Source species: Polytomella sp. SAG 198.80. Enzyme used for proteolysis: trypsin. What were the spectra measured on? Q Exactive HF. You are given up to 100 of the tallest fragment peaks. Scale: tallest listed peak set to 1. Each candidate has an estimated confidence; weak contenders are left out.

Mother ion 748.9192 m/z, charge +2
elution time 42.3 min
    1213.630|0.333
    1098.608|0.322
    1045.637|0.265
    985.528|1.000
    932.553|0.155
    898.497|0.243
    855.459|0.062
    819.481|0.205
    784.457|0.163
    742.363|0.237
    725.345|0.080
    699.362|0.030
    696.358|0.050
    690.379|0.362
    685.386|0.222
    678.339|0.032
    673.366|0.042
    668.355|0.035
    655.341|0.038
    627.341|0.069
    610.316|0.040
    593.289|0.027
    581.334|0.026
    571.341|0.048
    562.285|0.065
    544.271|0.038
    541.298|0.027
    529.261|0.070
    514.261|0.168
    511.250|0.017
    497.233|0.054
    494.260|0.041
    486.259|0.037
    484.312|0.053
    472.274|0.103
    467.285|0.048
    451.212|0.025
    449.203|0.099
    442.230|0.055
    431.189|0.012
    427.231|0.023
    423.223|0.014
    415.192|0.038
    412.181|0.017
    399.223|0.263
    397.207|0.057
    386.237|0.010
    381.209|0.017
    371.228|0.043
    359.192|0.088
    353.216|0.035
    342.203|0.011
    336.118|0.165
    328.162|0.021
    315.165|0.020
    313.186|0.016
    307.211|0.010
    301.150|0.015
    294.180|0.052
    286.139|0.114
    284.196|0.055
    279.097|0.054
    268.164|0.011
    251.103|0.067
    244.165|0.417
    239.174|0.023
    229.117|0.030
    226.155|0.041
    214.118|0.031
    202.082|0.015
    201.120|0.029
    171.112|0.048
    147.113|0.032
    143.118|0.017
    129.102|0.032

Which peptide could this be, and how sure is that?
LGLDLSNVNVIDPK
Certainty: 99%

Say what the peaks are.
129.102	y1-H2O
143.118	a2
147.113	y1
171.112	b2
202.082	int. SN
214.118	int. NV
226.155	y2-H2O
229.117	int. LD
244.165	y2
284.196	b3
286.139	int. GLD
301.150	int. SNV
313.186	int. VNV
315.165	int. LSN
328.162	int. NVN
342.203	int. LDL
359.192	y3
371.228	a4
381.209	b4-H2O
399.223	b4
415.192	int. SNVN
427.231	int. NVNV
442.230	int. NVID
472.274	y4
541.298	y10-NH3++
571.341	y5
668.355	y6-NH3
685.386	y6
696.358	b7-NH3
784.457	y7
898.497	y8
985.528	y9
1098.608	y10
1213.630	y11

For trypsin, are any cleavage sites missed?
No, none.